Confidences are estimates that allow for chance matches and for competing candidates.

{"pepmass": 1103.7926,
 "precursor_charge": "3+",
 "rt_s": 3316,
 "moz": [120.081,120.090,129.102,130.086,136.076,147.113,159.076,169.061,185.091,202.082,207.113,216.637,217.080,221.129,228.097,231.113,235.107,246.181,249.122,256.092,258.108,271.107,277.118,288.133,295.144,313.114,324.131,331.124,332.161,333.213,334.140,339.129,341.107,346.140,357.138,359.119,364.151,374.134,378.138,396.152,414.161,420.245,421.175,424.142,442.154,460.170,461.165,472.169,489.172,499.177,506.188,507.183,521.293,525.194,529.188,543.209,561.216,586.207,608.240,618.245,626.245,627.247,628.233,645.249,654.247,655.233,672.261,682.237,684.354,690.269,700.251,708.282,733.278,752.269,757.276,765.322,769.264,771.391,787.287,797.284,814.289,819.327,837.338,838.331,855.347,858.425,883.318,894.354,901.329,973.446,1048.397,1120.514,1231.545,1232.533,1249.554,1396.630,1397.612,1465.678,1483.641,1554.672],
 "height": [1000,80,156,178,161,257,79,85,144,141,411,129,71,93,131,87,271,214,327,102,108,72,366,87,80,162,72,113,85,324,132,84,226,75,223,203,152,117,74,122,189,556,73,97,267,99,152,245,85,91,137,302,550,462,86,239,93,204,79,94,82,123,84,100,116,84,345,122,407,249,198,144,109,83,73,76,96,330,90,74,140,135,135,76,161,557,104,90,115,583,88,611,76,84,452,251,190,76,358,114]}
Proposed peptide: EGGDTTFFGGPSGDDGGNSASFEFDSSYTSSVK [confident]
Modifications: none
Share of listed intensity explained: 65%
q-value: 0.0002
Neutral mass: 3308.356 Da
Annotation: [(147.113, "y1 +K"), (246.181, "y2 +V"), (333.213, "y3 +S"), (420.245, "y4 +S"), (521.293, "y5 +T"), (684.354, "y6 +Y"), (771.391, "y7 +S"), (858.425, "y8 +S"), (973.446, "y9 +D"), (1120.514, "y10 +F"), (1249.554, "y11 +E"), (1396.630, "y12 +F"), (1483.641, "y13 +S"), (359.119, "b4"), (460.170, "b5 +T"), (561.216, "b6 +T"), (708.282, "b7 +F"), (855.347, "b8 +F"), (129.102, "y1-H2O"), (130.086, "y1-NH3"), (1231.545, "y11-H2O"), (1232.533, "y11-NH3"), (169.061, "b2-H2O"), (341.107, "b4-H2O"), (442.154, "b5-H2O"), (543.209, "b6-H2O"), (690.269, "b7-H2O"), (837.338, "b8-H2O"), (894.354, "b9-H2O"), (159.076, "a2"), (331.124, "a4"), (185.091, "int. PS"), (202.082, "int. NS"), (207.113, "int. SF-CO"), (217.080, "int. DT"), (221.129, "int. TF-CO"), (231.113, "int. TF-H2O"), (235.107, "int. SF"), (249.122, "int. TF"), (277.118, "int. FE"), (295.144, "int. FF"), (346.140, "int. SFE-H2O"), (357.138, "int. PSGD"), (364.151, "int. SFE"), (472.169, "int. PSGDD"), (529.188, "int. PSGDDG"), (120.081, "imm. F"), (136.076, "imm. Y")]

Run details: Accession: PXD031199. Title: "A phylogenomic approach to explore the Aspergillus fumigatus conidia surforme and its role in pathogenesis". Experimental condition: material: conidial surface peptides (trypsin shaving); medium: potato dextrose agar. Digestion of the proteins employed trypsin. The mass spectrometer was Q Exactive HF.